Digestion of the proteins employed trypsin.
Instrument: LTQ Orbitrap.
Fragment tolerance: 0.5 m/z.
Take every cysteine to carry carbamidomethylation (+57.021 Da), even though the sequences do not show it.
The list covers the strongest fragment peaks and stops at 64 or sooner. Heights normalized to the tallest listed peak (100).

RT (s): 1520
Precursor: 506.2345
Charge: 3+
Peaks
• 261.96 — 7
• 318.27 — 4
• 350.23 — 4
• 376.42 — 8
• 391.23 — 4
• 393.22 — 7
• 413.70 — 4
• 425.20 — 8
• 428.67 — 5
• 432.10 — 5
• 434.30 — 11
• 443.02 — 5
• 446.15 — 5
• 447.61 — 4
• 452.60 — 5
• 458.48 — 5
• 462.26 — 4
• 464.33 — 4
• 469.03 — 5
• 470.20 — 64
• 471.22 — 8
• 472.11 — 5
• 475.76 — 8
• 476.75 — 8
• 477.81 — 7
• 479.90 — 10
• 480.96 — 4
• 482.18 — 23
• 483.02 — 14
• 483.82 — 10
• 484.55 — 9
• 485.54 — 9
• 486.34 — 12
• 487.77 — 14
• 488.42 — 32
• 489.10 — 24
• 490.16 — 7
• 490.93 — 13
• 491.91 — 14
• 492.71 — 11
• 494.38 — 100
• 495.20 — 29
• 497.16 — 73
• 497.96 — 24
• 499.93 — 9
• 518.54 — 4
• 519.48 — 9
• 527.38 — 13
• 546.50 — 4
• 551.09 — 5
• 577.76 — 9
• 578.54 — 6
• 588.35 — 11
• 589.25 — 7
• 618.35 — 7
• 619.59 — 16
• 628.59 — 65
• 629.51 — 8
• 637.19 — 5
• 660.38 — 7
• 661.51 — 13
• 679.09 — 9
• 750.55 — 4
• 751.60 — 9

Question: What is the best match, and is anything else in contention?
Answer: CTTTSSQYYIHR
Confidence: near certain

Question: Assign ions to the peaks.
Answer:
mz,ion
261.96,b2
376.42,y5^2
425.20,y3
446.15,b4-18
464.33,b4
527.38,y8^2
551.09,b5
577.76,y9^2
588.35,y4
628.59,y10^2
679.09,y11^2

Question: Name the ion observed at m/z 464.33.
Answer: Ion b4 is the peak at m/z 464.33: the first 4 residues (CTTT), charge 1+.

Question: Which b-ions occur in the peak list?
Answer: b2, b4 and b5.

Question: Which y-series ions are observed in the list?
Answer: y3, y4, y5, y8, y9, y10 and y11.